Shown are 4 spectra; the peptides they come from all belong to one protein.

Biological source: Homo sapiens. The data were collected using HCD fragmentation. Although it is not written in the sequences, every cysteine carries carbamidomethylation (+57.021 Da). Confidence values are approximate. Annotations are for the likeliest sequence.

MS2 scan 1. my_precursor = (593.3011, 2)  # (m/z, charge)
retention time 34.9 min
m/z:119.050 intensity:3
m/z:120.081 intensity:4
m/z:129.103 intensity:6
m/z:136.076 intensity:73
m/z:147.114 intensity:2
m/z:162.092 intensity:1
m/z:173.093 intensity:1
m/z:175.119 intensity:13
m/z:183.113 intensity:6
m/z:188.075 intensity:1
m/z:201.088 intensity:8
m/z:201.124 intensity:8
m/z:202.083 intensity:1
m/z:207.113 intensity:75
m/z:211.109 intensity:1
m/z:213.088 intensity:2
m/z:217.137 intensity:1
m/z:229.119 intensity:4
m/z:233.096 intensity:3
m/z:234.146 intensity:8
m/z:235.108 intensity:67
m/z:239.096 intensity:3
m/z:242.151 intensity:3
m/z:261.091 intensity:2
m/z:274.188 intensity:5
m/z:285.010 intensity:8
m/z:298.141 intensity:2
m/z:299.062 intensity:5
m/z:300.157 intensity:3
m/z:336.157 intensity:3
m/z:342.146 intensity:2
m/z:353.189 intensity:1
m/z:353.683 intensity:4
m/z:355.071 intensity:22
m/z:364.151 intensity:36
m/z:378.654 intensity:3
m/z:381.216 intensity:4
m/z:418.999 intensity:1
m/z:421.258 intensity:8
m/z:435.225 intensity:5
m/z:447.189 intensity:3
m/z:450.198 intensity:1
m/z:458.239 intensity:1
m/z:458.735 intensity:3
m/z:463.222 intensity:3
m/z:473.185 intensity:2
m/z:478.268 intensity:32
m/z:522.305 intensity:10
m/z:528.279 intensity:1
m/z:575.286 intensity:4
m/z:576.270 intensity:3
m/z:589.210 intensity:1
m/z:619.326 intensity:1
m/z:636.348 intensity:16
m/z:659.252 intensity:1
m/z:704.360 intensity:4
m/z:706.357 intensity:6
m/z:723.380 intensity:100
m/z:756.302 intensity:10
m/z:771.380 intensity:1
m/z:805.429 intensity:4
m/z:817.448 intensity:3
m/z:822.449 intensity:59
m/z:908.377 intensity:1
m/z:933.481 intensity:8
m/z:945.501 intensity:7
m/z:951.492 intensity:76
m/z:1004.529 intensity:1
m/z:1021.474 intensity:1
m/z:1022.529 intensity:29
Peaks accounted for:
120.08  Imm-F
136.08  Imm-Y
173.09  internal-AE-CO
175.12  y1
201.09  internal-AE
201.12  internal-EV-CO
202.08  internal-SN
207.11  a2
211.11  internal-EV-H2O
229.12  internal-EV
235.11  b2
274.19  y2
300.16  internal-AEV
336.16  a3
353.19  y6-H2O^2+
353.68  y6-NH3^2+
364.15  b3
421.26  y3
435.23  a4
450.20  internal-SNTF
463.22  b4
522.31  y4
619.33  y5-NH3
636.35  y5
706.36  y6-NH3
723.38  y6
805.43  y7-NH3
822.45  y7
933.48  y8-H2O
951.49  y8
1022.53  y9
Call: YAEVSNTFVR (confident)

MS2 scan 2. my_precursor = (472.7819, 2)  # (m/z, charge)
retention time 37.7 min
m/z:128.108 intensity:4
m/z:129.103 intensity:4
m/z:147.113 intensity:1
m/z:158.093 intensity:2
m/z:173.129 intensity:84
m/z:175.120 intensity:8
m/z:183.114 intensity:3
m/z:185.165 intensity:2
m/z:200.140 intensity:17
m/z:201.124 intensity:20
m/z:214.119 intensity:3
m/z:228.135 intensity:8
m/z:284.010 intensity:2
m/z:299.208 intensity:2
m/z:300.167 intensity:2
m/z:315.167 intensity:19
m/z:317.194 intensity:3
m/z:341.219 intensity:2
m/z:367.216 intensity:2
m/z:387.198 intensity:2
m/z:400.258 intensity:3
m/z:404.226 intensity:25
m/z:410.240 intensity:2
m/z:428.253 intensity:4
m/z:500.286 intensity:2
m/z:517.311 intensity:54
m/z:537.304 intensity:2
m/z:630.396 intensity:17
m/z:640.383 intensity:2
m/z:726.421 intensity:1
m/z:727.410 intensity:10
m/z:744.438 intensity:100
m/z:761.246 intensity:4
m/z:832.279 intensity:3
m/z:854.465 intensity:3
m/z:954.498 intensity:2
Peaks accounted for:
158.09  y1-NH3
173.13  a2
175.12  y1
183.11  b2-H2O
200.14  internal-NI-CO
201.12  b2
214.12  internal-VN
228.14  internal-NI
300.17  y3-NH3
315.17  b3
317.19  y3
341.22  internal-NIL
387.20  y4-NH3
400.26  a4
404.23  y4
410.24  b4-H2O
428.25  b4
500.29  y5-NH3
517.31  y5
630.40  y6
726.42  y7-H2O
727.41  y7-NH3
744.44  y7
Call: TVNILSAAR (confident)

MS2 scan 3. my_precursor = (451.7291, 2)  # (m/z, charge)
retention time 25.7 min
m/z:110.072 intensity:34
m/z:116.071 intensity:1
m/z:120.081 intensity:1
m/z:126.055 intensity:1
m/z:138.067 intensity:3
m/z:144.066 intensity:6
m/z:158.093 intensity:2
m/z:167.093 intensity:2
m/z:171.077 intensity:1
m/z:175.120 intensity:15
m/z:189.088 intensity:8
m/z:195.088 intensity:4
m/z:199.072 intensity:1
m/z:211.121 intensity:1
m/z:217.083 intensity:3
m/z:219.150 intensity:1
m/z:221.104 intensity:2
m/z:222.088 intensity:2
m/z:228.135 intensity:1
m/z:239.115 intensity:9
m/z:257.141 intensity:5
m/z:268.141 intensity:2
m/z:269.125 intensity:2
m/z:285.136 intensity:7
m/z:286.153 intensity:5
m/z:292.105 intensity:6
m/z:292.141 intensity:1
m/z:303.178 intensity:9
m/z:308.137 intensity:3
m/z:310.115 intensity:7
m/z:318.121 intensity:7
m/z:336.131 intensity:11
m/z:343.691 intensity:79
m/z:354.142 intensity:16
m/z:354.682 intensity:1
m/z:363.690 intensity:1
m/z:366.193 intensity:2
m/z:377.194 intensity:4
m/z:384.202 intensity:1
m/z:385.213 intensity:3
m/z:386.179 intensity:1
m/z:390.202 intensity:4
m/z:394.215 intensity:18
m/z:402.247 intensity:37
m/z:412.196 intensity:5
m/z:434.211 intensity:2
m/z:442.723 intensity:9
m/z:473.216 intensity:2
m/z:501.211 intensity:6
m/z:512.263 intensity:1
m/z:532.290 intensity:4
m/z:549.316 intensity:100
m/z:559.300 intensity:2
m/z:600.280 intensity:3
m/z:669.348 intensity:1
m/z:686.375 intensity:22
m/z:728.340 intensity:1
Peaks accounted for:
110.07  Imm-H
120.08  Imm-F
158.09  y1-NH3
175.12  y1
189.09  a2
199.07  b2-H2O
211.12  internal-TH-CO
217.08  b2
221.10  internal-TH-H2O
228.14  internal-VQ
239.12  internal-TH
257.14  internal-HF-CO
285.14  internal-HF
286.15  y2-NH3
303.18  y2
336.13  b3-H2O
343.69  y5^2+
354.14  b3
384.20  internal-HFV
394.22  y6^2+
402.25  y3
442.72  precursor-H2O^2+
473.22  a4
501.21  b4
512.26  internal-HFVQ
532.29  y4-NH3
549.32  y4
600.28  b5
669.35  y5-NH3
686.38  y5
728.34  b6
Call: DTHFVQR (confident)

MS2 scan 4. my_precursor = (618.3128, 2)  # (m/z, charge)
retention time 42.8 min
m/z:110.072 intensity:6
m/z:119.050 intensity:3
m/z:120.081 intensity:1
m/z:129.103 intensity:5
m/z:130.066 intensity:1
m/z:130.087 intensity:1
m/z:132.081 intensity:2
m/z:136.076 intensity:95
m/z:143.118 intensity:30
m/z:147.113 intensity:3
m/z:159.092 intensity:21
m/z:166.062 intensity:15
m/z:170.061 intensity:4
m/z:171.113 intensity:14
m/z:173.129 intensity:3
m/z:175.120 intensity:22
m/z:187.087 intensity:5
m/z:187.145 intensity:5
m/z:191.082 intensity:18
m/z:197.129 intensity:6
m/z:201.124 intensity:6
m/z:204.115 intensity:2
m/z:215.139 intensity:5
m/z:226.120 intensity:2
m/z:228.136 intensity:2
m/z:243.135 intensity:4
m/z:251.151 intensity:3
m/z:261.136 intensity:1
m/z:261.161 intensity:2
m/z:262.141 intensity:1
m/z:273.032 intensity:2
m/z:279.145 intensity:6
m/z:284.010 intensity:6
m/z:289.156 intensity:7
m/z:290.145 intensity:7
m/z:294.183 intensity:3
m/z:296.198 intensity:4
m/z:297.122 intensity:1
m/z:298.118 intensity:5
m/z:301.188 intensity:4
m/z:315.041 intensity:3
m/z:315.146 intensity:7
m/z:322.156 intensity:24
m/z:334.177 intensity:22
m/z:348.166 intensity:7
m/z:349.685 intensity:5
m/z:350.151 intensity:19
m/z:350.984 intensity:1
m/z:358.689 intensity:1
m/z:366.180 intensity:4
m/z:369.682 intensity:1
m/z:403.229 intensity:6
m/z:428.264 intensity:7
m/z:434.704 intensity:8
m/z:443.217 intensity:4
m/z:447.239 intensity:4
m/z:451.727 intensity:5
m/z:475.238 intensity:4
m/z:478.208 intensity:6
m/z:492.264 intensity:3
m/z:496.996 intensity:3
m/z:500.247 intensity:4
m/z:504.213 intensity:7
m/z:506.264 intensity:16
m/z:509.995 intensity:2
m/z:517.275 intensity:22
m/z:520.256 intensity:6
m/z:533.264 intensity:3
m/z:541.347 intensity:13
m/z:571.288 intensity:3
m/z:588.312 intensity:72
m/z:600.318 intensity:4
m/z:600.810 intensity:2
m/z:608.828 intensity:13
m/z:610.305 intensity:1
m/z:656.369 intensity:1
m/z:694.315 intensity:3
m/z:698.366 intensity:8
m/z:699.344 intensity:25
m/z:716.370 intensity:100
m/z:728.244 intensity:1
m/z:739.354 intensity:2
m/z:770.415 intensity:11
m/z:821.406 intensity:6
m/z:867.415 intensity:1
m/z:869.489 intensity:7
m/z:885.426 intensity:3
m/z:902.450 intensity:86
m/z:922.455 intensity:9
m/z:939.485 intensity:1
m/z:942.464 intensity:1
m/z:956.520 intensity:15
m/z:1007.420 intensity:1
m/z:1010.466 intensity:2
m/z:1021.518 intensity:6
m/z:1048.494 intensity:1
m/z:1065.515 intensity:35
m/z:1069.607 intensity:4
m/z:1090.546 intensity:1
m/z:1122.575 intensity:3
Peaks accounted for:
136.08  Imm-Y
143.12  a2
159.09  Imm-W
171.11  b2
175.12  y1
228.14  internal-NL
290.15  y2
315.15  internal-WQ
322.16  internal-YW-CO
334.18  b3
349.69  y6-H2O^2+
350.15  internal-YW
358.69  y6^2+
403.23  y3
443.22  y7-NH3^2+
451.73  y7^2+
478.21  internal-YWQ
492.26  a4
500.25  y4-NH3
517.28  y4
520.26  b4
533.26  y8^2+
571.29  y5-NH3
588.31  y5
698.37  y6-H2O
699.34  y6-NH3
716.37  y6
885.43  y7-NH3
902.45  y7
1048.49  y8-NH3
1065.52  y8
Call: GIYWQANLDR (confident)

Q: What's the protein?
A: DNA-directed RNA polymerase III subunit RPC3 (POLR3C, Q9BUI4).

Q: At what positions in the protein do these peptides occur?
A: YAEVSNTFVR (141-150), DTHFVQR (153-159), GIYWQANLDR (232-241), TVNILSAAR (425-433).

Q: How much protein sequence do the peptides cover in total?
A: They cover 7% of the protein, 36 of its 534 residues.